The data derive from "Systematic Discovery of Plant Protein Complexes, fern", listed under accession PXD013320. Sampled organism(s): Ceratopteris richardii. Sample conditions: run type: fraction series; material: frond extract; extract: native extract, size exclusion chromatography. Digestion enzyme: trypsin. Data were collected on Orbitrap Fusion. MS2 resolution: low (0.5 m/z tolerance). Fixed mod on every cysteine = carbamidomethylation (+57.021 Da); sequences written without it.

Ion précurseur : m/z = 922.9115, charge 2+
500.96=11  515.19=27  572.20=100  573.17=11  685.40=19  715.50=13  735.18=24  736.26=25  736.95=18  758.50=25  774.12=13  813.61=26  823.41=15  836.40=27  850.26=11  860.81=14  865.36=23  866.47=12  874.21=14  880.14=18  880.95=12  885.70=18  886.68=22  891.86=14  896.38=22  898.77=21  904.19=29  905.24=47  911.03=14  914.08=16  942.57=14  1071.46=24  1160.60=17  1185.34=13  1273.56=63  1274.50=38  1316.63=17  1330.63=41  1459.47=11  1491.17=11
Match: AEEISDEEEQLGPQDR - 90%
PTMs: none | Elemental formula: C74H117N21O34 | Monoisotopic mass: 1843.8072 Da | Bonds covered: 7 of 15 | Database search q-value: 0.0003 | Protein match: ubiquitinyl hydrolase 1 (KP509_04G077200, A0A8T2UYD3) | Taxon: Ceratopteris richardii | Observed mass: 1843.808 Da | Order not shown by the fragments: A1-E3, I4-E7, P13-R16
What each peak is:
500.96=11(?)  515.19=27(y4)  572.20=100(y5)  573.17=11(y5+i)  685.40=19(y6)  715.50=13(?)  735.18=24(?)  736.26=25(?)  736.95=18(?)  758.50=25(y13²⁺)  774.12=13(b7)  813.61=26(y7)  823.41=15(?)  836.40=27(?)  850.26=11(?)  860.81=14(?)  865.36=23(?)  866.47=12(?)  874.21=14(?)  880.14=18(?)  880.95=12(?)  885.70=18(?)  886.68=22(?)  891.86=14(?)  896.38=22(?)  898.77=21(?)  904.19=29(?)  905.24=47(?)  911.03=14(?)  914.08=16(parent-H2O²⁺)  942.57=14(y8)  1071.46=24(y9)  1160.60=17(b10)  1185.34=13(?)  1273.56=63(b11)  1274.50=38(b11+i)  1316.63=17(?)  1330.63=41(b12)  1459.47=11(?)  1491.17=11(?)